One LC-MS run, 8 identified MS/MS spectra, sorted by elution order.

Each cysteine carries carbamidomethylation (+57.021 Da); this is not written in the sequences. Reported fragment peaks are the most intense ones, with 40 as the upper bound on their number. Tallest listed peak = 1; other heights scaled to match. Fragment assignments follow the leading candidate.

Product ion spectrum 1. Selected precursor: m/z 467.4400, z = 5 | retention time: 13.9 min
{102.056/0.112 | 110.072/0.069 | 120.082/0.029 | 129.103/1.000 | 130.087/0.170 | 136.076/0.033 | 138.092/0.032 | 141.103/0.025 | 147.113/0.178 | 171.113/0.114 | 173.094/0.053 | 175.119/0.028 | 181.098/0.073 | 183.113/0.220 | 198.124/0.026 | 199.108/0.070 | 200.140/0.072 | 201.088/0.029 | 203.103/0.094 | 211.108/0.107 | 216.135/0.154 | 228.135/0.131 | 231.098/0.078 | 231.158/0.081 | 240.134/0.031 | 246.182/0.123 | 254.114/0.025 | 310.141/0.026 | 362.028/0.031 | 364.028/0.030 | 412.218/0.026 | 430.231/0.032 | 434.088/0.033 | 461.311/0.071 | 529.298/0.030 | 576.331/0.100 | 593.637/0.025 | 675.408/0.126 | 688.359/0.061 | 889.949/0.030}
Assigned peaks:
* 147.113 = y1
* 246.182 = y2
* 461.311 = y4
* 231.158 = y4++
* 576.331 = y5
* 675.408 = y6
* 688.359 = y12++
* 889.949 = y16++
* 593.637 = y16+++
* 228.135 = b2
* 129.103 = y1-H2O
* 130.087 = y1-NH3
* 211.108 = b2-NH3
* 200.140 = a2
* 430.231 = internal KVDS
* 102.056 = immonium E
Best hit: INPTESTSKAEENEKVDSKVK
Match confidence: 90%
Competing matches: nothing close
Precursor error: -5.2 ppm

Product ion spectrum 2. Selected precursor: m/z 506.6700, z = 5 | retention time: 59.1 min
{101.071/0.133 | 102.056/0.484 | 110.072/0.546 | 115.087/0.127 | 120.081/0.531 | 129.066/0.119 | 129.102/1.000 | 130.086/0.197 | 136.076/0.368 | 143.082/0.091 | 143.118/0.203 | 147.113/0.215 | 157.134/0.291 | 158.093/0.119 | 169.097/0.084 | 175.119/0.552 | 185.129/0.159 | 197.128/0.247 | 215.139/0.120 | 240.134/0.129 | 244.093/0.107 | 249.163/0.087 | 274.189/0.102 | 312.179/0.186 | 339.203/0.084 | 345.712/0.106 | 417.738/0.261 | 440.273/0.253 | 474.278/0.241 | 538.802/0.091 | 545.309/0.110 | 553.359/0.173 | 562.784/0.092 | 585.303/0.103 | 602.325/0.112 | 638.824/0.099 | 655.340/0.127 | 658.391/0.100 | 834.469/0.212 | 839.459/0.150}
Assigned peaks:
* 175.119 = y1
* 312.179 = y2
* 440.273 = y3
* 553.359 = y4
* 345.712 = y5++
* 834.469 = y7
* 417.738 = y7++
* 474.278 = y8++
* 538.802 = y9++
* 185.129 = b2
* 839.459 = b9
* 158.093 = y1-NH3
* 157.134 = a2
* 240.134 = internal PAA
* 339.203 = internal PAAV
* 102.056 = immonium E
* 110.072 = immonium H
Best hit: LASEAKPAAVAAENEEIGSHIKHR selected as M+1
Match confidence: 85%
Competing matches: something else (confidence 15%)

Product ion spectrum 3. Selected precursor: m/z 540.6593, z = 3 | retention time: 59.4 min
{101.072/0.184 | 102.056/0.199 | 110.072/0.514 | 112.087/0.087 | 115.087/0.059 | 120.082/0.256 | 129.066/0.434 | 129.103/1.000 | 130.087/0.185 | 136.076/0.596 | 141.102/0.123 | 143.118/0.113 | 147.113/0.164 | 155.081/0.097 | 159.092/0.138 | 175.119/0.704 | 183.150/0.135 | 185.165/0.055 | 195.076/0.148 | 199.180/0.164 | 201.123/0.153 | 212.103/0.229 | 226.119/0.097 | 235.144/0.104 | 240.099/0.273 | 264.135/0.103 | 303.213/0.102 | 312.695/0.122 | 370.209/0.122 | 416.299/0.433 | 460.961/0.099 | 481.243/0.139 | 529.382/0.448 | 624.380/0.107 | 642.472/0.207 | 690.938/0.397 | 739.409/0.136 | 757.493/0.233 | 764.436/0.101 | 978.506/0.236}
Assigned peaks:
* 175.119 = y1
* 303.213 = y2
* 416.299 = y3
* 529.382 = y4
* 642.472 = y5
* 757.493 = y6
* 690.938 = y11++
* 460.961 = y11+++
* 240.099 = b2
* 978.506 = b8
* 481.243 = b8-NH3++
* 212.103 = a2
* 624.380 = internal PLREK
* 739.409 = internal PLREKD
* 101.072 = immonium Q
* 102.056 = immonium E
* 112.087 = immonium R-NH3
Best hit: (pyro)-QQPLREKDIIIKR
Match confidence: 99%
Competing matches: nothing close
Precursor error: +2.6 ppm

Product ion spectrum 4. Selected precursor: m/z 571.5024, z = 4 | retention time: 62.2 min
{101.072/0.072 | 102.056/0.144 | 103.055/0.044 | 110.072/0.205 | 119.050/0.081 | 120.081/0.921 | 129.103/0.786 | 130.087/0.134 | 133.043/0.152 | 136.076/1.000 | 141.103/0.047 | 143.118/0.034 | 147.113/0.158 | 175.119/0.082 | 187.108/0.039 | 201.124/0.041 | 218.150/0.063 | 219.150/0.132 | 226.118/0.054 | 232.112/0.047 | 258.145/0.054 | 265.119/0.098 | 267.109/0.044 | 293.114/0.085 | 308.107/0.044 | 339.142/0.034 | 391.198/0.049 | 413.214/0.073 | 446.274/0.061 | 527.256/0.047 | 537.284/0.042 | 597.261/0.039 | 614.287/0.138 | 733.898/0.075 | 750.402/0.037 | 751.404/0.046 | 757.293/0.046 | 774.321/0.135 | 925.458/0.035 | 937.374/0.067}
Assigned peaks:
* 147.113 = y1
* 413.214 = y3
* 527.256 = y4
* 614.287 = y5
* 774.321 = y6
* 937.374 = y7
* 391.198 = b3
* 925.458 = b7
* 129.103 = y1-H2O
* 130.087 = y1-NH3
* 258.145 = y2-H2O
* 597.261 = y5-NH3
* 757.293 = y6-NH3
* 265.119 = internal YE-CO
* 267.109 = internal HE
* 293.114 = internal YE
* 308.107 = internal FC
* 339.142 = internal SNH
* 102.056 = immonium E
* 110.072 = immonium H
* 120.081 = immonium F
* 133.043 = immonium C(cam)
* 136.076 = immonium Y
Best hit: FKDKFCVYEEYCSNHEK
Match confidence: 99%
Competing matches: nothing close
Precursor error: +1.4 ppm

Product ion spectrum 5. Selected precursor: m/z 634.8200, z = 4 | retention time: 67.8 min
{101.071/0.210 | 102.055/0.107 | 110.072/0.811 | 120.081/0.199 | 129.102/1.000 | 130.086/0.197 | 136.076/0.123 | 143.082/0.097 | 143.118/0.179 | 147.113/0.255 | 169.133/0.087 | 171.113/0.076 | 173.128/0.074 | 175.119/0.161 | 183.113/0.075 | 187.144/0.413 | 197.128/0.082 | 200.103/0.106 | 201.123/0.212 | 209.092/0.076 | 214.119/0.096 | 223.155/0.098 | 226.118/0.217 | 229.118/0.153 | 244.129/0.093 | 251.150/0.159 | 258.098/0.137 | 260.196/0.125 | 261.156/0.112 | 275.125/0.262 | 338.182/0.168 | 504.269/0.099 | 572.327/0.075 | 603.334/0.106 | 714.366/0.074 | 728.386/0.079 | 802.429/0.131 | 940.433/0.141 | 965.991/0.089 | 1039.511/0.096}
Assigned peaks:
* 147.113 = y1
* 260.196 = y2
* 504.269 = y4
* 603.334 = y5
* 802.429 = y7
* 275.125 = b2
* 129.102 = y1-H2O
* 130.086 = y1-NH3
* 714.366 = y6-NH3
* 101.071 = immonium Q
* 102.055 = immonium E
* 110.072 = immonium H
Best hit: HHSENKGLDKVMETQAQVDELK
Match confidence: 90%
Competing matches: nothing close
Precursor error: +4.8 ppm

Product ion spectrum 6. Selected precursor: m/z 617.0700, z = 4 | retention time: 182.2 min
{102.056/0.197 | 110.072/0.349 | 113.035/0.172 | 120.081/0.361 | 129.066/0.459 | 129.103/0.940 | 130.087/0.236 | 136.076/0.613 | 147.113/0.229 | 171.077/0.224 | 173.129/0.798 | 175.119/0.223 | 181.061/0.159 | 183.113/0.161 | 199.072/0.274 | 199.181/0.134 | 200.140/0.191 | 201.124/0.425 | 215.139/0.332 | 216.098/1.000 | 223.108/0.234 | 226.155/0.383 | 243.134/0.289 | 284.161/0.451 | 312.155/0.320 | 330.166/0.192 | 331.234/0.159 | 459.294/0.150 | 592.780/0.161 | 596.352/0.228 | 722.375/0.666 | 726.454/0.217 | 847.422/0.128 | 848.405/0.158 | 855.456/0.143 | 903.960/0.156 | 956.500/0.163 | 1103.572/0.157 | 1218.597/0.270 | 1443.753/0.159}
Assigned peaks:
* 147.113 = y1
* 331.234 = y3
* 459.294 = y4
* 596.352 = y5
* 855.456 = y7
* 956.500 = y8
* 1103.572 = y9
* 1218.597 = y10
* 1443.753 = y12
* 722.375 = y12++
* 847.422 = y14++
* 903.960 = y15++
* 216.098 = b2
* 129.103 = y1-H2O
* 130.087 = y1-NH3
* 199.072 = b2-NH3
* 312.155 = b3-NH3
* 173.129 = internal SI-CO
* 183.113 = internal SI-H2O
* 201.124 = internal SI
* 215.139 = internal LE-CO
* 226.155 = internal PK
* 243.134 = internal LE
* 330.166 = internal LES
* 102.056 = immonium E
* 110.072 = immonium H
* 120.081 = immonium F
* 136.076 = immonium Y
Best hit: TNLESILSYPKDFTCVHQALK selected as M+1
Match confidence: 90%
Competing matches: nothing close

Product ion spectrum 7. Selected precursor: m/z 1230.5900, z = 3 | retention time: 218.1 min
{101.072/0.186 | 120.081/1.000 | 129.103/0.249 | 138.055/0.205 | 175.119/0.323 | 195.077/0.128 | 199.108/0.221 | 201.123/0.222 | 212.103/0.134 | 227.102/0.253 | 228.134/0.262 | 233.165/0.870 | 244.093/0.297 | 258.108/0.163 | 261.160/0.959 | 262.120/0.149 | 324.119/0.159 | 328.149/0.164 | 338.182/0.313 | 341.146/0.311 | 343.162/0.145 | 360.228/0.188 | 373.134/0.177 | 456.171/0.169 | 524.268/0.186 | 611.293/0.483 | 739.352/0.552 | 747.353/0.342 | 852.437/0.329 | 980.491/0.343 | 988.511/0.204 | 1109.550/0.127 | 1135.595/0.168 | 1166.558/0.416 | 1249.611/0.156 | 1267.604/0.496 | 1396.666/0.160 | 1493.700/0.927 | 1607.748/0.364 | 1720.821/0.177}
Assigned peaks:
* 175.119 = y1
* 338.182 = y2
* 611.293 = y4
* 739.352 = y5
* 852.437 = y6
* 980.491 = y7
* 1166.558 = y9
* 1267.604 = y10
* 1493.700 = y12
* 747.353 = y12++
* 1607.748 = y13
* 1720.821 = y14
* 261.160 = b2
* 360.228 = b3
* 988.511 = b9
* 1249.611 = b11
* 233.165 = a2
* 199.108 = internal PE-CO
* 201.123 = internal TV
* 212.103 = internal NP
* 227.102 = internal PE
* 228.134 = internal VQ
* 244.093 = internal QD
* 258.108 = internal QE
* 262.120 = internal FN
* 328.149 = internal PET
* 341.146 = internal NPE
* 343.162 = internal VQD
* 373.134 = internal QDE
* 101.072 = immonium Q
* 120.081 = immonium F
Best hit: LFVQDEKGAFNFDQETVINPETGEQIQSWYR selected as M+1
Match confidence: 90%
Competing matches: nothing close

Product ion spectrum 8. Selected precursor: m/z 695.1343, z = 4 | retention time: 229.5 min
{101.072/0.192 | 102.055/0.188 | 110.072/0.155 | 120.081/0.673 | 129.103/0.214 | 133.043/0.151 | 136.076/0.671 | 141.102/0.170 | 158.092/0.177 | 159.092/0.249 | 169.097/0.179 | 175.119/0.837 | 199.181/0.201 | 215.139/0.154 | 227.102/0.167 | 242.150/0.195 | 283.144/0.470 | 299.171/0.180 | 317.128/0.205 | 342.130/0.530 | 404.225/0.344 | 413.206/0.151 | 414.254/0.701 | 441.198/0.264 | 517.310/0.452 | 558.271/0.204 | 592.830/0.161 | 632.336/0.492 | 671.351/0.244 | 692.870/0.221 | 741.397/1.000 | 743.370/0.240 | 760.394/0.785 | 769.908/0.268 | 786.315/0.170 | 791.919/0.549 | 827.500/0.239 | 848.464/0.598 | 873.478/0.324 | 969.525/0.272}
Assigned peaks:
* 175.119 = y1
* 827.500 = y6
* 414.254 = y6++
* 592.830 = y9++
* 692.870 = y11++
* 741.397 = y12++
* 791.919 = y13++
* 848.464 = y14++
* 317.128 = b3
* 558.271 = b5
* 671.351 = b6
* 969.525 = b9
* 158.092 = y1-NH3
* 129.103 = a2
* 141.102 = internal PA-CO
* 169.097 = internal PA
* 215.139 = internal IT
* 242.150 = internal LQ
* 299.171 = internal INA
* 101.072 = immonium Q
* 102.055 = immonium E
* 110.072 = immonium H
* 120.081 = immonium F
* 133.043 = immonium C(cam)
Best hit: VGCLQLINALITPAEELDFRVHIR
Match confidence: 90%
Competing matches: nothing close
Precursor error: +0.8 ppm

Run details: The sample under study is from Homo sapiens. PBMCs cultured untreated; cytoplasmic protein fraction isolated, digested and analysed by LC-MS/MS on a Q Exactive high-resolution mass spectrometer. The sample: material: peripheral blood mononuclear cells; treatment: untreated control; extract: cytoplasmic proteins; method: LC-MS/MS, Q Exactive. Peptides were produced with trypsin as the protease. Precursors were fragmented using HCD.